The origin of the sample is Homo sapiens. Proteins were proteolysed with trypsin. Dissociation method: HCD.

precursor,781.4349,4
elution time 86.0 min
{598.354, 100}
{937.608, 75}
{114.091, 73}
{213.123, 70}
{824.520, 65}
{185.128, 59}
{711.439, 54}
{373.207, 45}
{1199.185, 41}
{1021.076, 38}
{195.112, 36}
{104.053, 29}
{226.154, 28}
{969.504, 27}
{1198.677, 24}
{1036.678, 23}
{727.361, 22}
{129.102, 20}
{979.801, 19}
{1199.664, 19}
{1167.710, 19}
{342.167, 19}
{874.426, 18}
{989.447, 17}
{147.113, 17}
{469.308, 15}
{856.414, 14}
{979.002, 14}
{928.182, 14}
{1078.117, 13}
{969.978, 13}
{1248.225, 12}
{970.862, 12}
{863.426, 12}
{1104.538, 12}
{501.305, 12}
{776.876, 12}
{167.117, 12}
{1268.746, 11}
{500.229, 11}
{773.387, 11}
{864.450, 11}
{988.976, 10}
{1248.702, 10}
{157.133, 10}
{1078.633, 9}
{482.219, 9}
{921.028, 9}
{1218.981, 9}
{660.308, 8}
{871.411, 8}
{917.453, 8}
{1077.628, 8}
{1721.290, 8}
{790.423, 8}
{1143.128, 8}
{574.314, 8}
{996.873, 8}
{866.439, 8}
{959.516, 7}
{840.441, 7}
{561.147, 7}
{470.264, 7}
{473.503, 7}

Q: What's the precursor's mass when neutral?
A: With 1.00728 as the proton mass, (m/z − 1.00728) × 4 = 3121.710 Da.

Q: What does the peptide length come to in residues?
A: It has 28 residues.

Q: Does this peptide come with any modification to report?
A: Yes. The peptide carries the following: acetylation on the N-terminus.

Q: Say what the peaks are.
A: 147.113 y1 +K, 373.207 y3 +PE, 501.305 y4 +K, 598.354 y5 +P, 711.439 y6 +L, 824.520 y7 +I, 937.608 y8 +L, 469.308 y8²⁺, 1036.678 y9 +V, 1167.710 y10 +M, 1268.746 y11 +T, 1021.076 y18²⁺, 1077.628 y19²⁺ +L, 1198.677 y21²⁺ +LE, 1248.225 y22²⁺ +V, 970.862 y26³⁺, 213.123 b2 +(ac)-VA, 342.167 b3 +E, 500.229 b5 +GT, 727.361 b7 +QV, 840.441 b8 +L, 969.504 b9 +E, 129.102 y1-H2O, 195.112 b2-H2O, 482.219 b5-H2O, 969.978 b18-NH3²⁺, 114.091 a1, 185.128 a2, 226.154 internal-PK, 470.264 internal-QVLE, 104.053 imm. M, 1199.185 y21²⁺ isotope

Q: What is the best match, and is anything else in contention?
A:
#1 (ac)-VAEGTQVLELPFKGDDITMVLILPKPEK (confidence 0.99)

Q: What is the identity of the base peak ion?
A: m/z 598.354 is y5: the last 5 residues (PKPEK), charge 1+.

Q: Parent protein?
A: Antithrombin-III (SERPINC1, P01008), residues 295 to 322.

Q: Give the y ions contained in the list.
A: y1, y3, y4, y5, y6, y7, y8, y9, y10, y11, y18, y19, y21, y22 and y26.

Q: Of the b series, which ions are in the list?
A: b2, b3, b5, b7, b8 and b9.